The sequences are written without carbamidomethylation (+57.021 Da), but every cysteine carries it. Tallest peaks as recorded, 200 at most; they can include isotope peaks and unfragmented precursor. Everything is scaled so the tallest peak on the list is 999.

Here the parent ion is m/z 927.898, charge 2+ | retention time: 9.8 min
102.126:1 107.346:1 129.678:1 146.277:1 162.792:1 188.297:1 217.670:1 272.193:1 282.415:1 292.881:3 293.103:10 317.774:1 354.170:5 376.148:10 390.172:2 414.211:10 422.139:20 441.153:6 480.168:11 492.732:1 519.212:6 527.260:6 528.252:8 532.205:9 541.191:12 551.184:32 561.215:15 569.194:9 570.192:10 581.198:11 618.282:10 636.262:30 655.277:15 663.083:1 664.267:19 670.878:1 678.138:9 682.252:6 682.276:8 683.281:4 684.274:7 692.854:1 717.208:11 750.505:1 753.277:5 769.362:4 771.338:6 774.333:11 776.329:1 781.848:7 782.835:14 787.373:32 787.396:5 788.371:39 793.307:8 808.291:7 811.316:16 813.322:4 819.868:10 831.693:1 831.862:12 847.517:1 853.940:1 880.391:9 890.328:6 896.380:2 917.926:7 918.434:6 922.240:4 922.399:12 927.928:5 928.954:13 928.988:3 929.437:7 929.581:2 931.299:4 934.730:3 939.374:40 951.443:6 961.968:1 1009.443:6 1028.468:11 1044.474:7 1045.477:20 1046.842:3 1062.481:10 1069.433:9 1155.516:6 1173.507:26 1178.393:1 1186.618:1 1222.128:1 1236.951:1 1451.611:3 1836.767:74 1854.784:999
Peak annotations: y4 at 527.260 | y6 +PY at 787.373 | y8 +QE at 1044.474 | y9 +E at 1173.507 | y12^2 +M[Oxidation]EI at 781.848 | b4 at 569.194 | b5 +I at 682.276 | b6 +E at 811.316 | b7 +Q at 939.374 | y6-18 at 769.362 | y9-18 at 1155.516 | b3-64 at 376.148 | b3-18 at 422.139 | b4-18 at 551.184 | b5-18 at 664.267 | b6-18 at 793.307 | p at 1854.784 | b5 iso1 at 683.281
Possible sequences:
1. EYM[Oxidation]EIEQEPYNEHK	0.90
Mods: oxidation on M3
Intensity explained: 69%
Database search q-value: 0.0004
Source protein: ATP-dependent bile acid permease (YBT1, P32386)
Taxon: Saccharomyces cerevisiae
Measured neutral mass: 1853.781 Da
Order not fixed by the main ion series: E1-Y2, M3-E4, P9-Y10, N11-K14

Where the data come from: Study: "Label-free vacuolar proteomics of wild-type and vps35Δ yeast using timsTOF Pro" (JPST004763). Sample: Saccharomyces cerevisiae. Recorded for this sample: strain: BY4741; material: isolated vacuoles; genotype: wild type; time: stationary phase. Proteolysis was carried out with trypsin. Note that the instrument was timsTOF Pro.